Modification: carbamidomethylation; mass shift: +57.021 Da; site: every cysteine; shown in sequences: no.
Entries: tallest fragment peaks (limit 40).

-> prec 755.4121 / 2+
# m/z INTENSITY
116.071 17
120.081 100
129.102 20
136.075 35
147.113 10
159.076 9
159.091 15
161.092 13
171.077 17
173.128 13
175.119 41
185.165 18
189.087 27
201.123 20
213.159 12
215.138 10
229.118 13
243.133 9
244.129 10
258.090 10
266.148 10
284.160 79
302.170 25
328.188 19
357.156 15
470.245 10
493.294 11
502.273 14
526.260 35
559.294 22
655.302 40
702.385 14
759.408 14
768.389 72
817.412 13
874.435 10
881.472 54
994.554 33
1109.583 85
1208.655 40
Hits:
- TSLVDLLLESTYR [99%]
Modifications: none; Formula: C67H112N16O23; Theoretical neutral mass: 1508.8086 Da; Precursor error: +0.7 ppm; Backbone bonds with an ion: 9 of 12; Protein match: 116 kDa U5 small nuclear ribonucleoprotein component (PHATRDRAFT_45319, B7FX99); Organism: Phaeodactylum tricornutum; Measured neutral mass: 1508.810 Da
Peak labels: 175.119 is y1 +R, 526.260 is y4 +STY, 655.302 is y5 +E, 768.389 is y6 +L, 881.472 is y7 +L, 994.554 is y8 +L, 1109.583 is y9 +D, 1208.655 is y10 +V, 189.087 is b2 +TS, 302.170 is b3 +L, 171.077 is b2-H2O, 284.160 is b3-H2O, 161.092 is a2, 173.128 is int(SL-CO), 185.165 is int(LV-CO), 201.123 is int(SL), 213.159 is int(LV), 215.138 is int(LE-CO), 229.118 is int(DL), 243.133 is int(LE), 328.188 is int(LVD), 136.075 is Imm-Y

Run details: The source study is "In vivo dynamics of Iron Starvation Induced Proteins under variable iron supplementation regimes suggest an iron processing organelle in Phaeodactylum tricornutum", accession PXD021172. Taxon: Phaeodactylum tricornutum. Cleavage enzyme: trypsin. Mass spectrometer: Q Exactive Plus.